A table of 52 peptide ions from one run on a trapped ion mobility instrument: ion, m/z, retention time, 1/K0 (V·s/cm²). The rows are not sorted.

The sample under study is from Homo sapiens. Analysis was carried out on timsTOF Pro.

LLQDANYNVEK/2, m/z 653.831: 38.1 min, 1/K0 0.954
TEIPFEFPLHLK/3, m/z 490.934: 81.5 min, 1/K0 0.813
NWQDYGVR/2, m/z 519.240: 38.9 min, 1/K0 0.856
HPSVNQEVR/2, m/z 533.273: 14.2 min, 1/K0 0.850
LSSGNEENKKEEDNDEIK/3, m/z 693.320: 16.9 min, 1/K0 0.943
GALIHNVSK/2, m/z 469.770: 17.6 min, 1/K0 0.835
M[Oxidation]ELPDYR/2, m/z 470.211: 32.2 min, 1/K0 0.835
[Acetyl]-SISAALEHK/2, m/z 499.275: 32.8 min, 1/K0 0.832
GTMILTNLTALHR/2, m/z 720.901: 61.5 min, 1/K0 1.010
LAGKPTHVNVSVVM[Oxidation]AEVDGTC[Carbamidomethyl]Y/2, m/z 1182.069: 56.1 min, 1/K0 1.267
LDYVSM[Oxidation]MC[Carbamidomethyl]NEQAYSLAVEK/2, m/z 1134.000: 66.0 min, 1/K0 1.230
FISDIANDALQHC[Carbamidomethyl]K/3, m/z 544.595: 53.5 min, 1/K0 0.827
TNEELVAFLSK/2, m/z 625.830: 67.3 min, 1/K0 0.930
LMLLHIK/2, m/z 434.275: 47.2 min, 1/K0 0.829
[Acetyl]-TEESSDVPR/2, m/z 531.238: 30.8 min, 1/K0 0.862
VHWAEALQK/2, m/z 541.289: 33.4 min, 1/K0 0.872
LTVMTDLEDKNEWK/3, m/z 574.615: 56.5 min, 1/K0 0.850
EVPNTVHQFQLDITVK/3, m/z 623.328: 63.6 min, 1/K0 0.825
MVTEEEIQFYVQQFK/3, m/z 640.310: 86.9 min, 1/K0 0.892
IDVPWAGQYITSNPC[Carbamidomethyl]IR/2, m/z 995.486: 79.7 min, 1/K0 1.167
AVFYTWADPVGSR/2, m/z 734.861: 68.3 min, 1/K0 1.010
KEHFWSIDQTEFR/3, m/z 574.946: 51.0 min, 1/K0 0.835
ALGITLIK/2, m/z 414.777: 57.8 min, 1/K0 0.801
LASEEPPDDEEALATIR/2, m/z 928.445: 57.0 min, 1/K0 1.092
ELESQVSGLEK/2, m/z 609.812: 38.2 min, 1/K0 0.901
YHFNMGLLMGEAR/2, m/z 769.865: 67.3 min, 1/K0 1.037
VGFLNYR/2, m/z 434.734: 47.6 min, 1/K0 0.811
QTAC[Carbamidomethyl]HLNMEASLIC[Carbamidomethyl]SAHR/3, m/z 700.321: 43.9 min, 1/K0 0.956
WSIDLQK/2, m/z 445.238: 50.0 min, 1/K0 0.773
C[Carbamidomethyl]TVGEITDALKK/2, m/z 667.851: 44.2 min, 1/K0 0.964
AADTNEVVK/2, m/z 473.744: 16.2 min, 1/K0 0.788
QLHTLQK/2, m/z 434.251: 1.4 min, 1/K0 0.793
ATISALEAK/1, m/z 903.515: 33.1 min, 1/K0 1.241
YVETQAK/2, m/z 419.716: 1.5 min, 1/K0 0.778
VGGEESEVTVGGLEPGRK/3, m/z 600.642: 39.9 min, 1/K0 0.900
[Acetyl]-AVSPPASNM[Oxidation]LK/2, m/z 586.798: 42.1 min, 1/K0 0.909
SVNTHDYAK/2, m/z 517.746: 3.8 min, 1/K0 0.862
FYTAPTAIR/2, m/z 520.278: 42.3 min, 1/K0 0.832
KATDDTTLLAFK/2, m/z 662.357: 47.6 min, 1/K0 0.971
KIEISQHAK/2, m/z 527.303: 2.3 min, 1/K0 0.852
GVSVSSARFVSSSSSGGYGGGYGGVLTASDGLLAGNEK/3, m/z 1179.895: 82.2 min, 1/K0 1.107
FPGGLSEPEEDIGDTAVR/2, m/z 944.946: 62.4 min, 1/K0 1.118
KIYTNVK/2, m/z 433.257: 4.0 min, 1/K0 0.803
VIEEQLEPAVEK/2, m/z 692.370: 44.4 min, 1/K0 1.017
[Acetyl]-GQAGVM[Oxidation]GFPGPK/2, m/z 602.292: 41.2 min, 1/K0 0.900
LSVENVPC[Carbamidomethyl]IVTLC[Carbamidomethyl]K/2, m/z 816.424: 72.3 min, 1/K0 1.066
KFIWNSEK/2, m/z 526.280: 31.1 min, 1/K0 0.880
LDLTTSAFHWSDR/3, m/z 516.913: 64.6 min, 1/K0 0.781
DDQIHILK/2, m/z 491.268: 36.5 min, 1/K0 0.847
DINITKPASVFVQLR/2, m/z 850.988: 73.8 min, 1/K0 1.122
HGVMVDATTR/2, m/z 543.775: 21.0 min, 1/K0 0.859
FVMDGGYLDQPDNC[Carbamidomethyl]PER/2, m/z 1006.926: 57.9 min, 1/K0 1.130